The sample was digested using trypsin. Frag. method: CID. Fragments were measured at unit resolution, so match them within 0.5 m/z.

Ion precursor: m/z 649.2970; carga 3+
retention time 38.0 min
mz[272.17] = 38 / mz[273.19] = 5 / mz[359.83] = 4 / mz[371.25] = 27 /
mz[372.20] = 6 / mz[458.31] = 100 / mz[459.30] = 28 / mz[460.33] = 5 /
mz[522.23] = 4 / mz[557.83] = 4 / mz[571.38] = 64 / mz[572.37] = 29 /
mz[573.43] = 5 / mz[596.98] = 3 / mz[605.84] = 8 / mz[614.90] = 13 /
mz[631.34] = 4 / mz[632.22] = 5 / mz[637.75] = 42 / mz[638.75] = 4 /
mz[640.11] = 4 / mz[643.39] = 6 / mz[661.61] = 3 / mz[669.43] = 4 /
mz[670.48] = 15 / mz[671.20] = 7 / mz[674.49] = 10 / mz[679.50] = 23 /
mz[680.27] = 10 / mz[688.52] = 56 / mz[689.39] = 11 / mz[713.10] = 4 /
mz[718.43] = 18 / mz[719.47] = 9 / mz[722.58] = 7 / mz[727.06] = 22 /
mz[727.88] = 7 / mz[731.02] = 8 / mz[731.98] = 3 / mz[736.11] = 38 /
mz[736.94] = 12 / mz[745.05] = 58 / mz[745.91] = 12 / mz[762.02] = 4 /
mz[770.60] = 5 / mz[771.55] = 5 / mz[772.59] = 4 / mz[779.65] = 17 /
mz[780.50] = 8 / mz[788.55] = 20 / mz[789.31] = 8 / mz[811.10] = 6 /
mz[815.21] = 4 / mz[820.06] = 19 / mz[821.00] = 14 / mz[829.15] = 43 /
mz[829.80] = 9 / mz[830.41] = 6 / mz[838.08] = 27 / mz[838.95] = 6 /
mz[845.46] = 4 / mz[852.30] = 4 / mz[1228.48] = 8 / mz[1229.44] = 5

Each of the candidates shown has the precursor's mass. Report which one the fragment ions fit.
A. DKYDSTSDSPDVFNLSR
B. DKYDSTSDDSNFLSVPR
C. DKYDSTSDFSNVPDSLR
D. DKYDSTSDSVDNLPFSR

DKYDSTSDDSNFLSVPR (B). Totals of matched b and y ions: 6 for A, 19 for B, 8 for C and 5 for D.

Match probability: 99%
Peak assignments:
ion	m/z
y4	458.31
y5	571.38
b13^2+	745.05
b12^2+	688.52
b15-H2O^2+	829.15
b13-H2O^2+	736.11
y2	272.17
y5 13C	572.37
y4 13C	459.30
b15^2+	838.08
y3	371.25
b12-H2O^2+	679.50
b14^2+	788.55
y6	718.43
b11^2+	614.90
y6 13C	719.47
b11-H2O^2+	605.84
b11	1228.48
y3 13C	372.20
b11 13C	1229.44
y14^2+	770.60
y12^2+	669.43
y6^2+	359.83
b10^2+	557.83
b4	522.23
y13^2+	713.10